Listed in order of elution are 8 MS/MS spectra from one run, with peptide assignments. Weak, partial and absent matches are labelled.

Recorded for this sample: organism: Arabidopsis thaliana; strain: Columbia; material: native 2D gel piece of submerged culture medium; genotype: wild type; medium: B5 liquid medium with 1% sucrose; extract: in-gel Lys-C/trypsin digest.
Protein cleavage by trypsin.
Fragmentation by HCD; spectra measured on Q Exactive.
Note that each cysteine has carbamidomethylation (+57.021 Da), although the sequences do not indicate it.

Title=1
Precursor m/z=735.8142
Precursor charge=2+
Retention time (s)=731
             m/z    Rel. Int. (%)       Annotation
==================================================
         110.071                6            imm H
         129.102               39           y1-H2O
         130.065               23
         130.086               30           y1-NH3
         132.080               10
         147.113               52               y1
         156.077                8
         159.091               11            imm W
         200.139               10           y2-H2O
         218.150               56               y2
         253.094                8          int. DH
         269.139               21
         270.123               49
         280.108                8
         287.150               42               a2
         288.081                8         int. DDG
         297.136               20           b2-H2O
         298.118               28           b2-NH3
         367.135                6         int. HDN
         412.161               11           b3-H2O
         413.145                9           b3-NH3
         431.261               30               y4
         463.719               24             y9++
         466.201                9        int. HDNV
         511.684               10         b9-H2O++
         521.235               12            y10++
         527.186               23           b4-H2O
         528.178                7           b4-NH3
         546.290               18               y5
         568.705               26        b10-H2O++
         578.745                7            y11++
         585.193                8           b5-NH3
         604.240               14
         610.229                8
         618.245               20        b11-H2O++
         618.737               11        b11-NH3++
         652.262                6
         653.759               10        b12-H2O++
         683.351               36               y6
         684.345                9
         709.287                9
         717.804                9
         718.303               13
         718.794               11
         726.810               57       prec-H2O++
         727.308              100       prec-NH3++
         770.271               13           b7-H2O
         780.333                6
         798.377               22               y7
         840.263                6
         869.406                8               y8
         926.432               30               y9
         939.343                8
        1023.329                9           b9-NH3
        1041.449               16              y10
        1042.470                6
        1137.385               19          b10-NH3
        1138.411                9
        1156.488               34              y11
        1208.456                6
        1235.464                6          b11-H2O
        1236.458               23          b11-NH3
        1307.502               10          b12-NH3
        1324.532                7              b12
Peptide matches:
1. QWDDGADHDNVAK | 0.99
Calculated mass: 1469.6171 Da
Neutral mass: 1469.614 Da
Stretches of unproven order: Q1-W2, N10-V11

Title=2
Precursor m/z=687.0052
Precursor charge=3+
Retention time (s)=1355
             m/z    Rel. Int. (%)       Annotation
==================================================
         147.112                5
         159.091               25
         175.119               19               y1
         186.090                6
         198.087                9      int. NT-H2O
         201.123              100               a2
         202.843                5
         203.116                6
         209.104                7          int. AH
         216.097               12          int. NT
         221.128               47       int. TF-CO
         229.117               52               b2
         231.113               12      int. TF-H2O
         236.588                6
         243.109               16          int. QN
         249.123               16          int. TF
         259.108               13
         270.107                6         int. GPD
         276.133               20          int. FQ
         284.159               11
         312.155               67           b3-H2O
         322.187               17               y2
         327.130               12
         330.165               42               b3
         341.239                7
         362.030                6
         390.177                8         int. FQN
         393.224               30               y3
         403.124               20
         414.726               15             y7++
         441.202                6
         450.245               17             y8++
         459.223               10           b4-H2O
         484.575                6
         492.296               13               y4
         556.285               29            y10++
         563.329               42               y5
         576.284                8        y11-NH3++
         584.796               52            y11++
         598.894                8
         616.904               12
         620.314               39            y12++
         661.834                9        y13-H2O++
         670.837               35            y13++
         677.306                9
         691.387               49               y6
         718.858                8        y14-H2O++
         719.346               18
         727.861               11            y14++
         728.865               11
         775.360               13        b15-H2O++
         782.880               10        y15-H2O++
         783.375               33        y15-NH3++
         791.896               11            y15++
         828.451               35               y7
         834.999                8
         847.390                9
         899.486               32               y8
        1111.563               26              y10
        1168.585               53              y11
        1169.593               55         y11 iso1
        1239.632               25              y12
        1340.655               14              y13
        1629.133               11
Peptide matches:
1. DLTFQNTAGPDAHQAVAFR | 0.99
Calculated mass: 2057.9919 Da
Neutral mass: 2057.994 Da
Stretches of unproven order: D1-L2, P10-D11

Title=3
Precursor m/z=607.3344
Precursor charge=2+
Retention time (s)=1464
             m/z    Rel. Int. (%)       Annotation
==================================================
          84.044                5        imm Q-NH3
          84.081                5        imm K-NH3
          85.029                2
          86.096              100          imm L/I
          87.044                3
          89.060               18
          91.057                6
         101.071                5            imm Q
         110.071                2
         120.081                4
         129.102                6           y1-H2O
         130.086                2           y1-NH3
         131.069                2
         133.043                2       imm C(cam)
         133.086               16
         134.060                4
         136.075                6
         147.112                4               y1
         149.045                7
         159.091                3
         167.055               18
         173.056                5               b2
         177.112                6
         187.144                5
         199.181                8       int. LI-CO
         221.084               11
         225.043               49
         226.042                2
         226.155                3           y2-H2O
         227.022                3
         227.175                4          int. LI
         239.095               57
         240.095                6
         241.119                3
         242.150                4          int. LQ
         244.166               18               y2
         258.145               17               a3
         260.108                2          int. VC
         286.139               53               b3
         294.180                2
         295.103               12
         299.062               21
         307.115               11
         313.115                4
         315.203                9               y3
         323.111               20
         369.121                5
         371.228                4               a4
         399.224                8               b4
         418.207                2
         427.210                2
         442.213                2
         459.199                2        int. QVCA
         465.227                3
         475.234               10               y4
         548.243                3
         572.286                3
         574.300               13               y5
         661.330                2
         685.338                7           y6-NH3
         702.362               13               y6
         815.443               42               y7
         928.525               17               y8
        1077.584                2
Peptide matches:
1. DGLILQVCAPK | 0.99
Calculated mass: 1212.6536 Da
Neutral mass: 1212.654 Da
Stretches of unproven order: D1-G2

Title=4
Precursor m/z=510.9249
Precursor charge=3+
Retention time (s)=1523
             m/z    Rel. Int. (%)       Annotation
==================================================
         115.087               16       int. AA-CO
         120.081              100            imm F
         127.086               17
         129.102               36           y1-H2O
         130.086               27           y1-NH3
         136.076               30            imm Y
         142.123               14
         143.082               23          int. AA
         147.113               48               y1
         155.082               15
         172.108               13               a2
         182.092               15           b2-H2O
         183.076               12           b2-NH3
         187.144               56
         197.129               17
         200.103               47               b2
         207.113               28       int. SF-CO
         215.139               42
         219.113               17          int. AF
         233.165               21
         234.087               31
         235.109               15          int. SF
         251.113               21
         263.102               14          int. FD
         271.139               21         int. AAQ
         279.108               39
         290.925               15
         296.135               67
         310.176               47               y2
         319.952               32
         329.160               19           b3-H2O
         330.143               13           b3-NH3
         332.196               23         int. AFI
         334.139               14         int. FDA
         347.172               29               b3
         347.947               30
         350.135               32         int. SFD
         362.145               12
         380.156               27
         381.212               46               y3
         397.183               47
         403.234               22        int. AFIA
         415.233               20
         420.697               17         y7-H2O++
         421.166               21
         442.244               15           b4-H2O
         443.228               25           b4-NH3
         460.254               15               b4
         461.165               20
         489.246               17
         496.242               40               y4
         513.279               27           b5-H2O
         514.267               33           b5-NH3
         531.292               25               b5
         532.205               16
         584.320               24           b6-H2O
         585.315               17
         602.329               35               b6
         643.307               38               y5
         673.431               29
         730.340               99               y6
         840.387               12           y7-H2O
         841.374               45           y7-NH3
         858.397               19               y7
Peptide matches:
1. QAFIAAAQSFDAYK | 0.99
Calculated mass: 1529.7514 Da
Protein: Endochitinase At2g43620 (At2g43620, O22841)
Neutral mass: 1529.753 Da
Stretches of unproven order: Q1-A2

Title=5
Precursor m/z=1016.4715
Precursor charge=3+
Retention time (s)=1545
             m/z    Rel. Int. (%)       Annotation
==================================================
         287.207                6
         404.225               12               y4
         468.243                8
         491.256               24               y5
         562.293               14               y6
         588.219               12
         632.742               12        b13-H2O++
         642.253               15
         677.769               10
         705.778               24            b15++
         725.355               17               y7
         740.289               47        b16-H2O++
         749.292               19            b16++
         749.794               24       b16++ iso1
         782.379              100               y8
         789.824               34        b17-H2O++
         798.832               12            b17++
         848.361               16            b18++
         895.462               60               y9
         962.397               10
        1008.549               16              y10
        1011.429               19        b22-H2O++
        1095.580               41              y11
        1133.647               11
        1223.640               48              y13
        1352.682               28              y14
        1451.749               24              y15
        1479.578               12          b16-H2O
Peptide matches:
1. DDDGHGTHTSSTAAGSVVEGASLLGYASGTAR | 0.90
Calculated mass: 3046.3864 Da
Neutral mass: 3046.393 Da
Stretches of unproven order: D1-G15, G20-A21, G29-R32

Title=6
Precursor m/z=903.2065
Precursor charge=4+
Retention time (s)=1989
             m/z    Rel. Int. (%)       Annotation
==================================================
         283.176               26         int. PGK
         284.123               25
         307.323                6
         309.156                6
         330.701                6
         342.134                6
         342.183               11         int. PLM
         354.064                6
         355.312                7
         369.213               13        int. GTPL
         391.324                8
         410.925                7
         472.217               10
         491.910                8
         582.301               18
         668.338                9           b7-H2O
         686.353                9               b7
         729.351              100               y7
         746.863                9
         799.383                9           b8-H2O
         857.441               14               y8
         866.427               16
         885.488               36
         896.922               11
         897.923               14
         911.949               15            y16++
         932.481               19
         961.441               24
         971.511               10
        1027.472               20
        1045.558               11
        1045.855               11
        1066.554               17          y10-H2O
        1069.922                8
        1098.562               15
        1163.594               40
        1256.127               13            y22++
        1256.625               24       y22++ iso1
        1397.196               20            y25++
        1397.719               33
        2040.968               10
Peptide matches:
1. SMVGTPLMPGKPVDTYIFALYDENLKPGPSSER | 0.60
Neutral mass: 3608.797 Da

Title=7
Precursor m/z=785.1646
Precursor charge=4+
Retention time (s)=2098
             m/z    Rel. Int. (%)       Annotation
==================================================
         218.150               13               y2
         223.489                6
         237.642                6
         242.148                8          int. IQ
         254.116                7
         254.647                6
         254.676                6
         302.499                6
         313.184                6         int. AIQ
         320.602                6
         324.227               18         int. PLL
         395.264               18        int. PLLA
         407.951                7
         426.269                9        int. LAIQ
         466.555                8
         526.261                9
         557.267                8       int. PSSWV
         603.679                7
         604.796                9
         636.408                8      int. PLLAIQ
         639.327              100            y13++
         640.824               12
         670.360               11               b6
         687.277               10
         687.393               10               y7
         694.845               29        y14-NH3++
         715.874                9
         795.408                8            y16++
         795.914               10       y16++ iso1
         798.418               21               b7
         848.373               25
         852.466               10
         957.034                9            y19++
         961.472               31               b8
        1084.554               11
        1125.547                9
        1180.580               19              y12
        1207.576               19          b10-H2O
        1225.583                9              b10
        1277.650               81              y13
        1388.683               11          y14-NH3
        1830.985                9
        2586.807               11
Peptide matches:
1. IPSSWVQYYTPLLAIQPPSGHDAADIVAK | 0.90
Calculated mass: 3136.6233 Da
Neutral mass: 3136.629 Da
Stretches of unproven order: I1-V6, Y9-T10, P11-L13, A14-Q16, P18-D22, A23-V27, A28-K29

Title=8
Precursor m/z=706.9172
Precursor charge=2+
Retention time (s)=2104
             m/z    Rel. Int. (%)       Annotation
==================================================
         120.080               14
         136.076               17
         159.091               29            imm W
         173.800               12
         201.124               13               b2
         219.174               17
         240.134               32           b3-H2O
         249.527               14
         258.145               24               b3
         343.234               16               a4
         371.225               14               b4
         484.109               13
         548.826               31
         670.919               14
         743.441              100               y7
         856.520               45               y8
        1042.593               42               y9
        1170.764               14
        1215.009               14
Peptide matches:
1. ISGLWLGGVELLR | 0.90
Calculated mass: 1411.8187 Da
Neutral mass: 1411.820 Da
Stretches of unproven order: I1-S2, G7-R13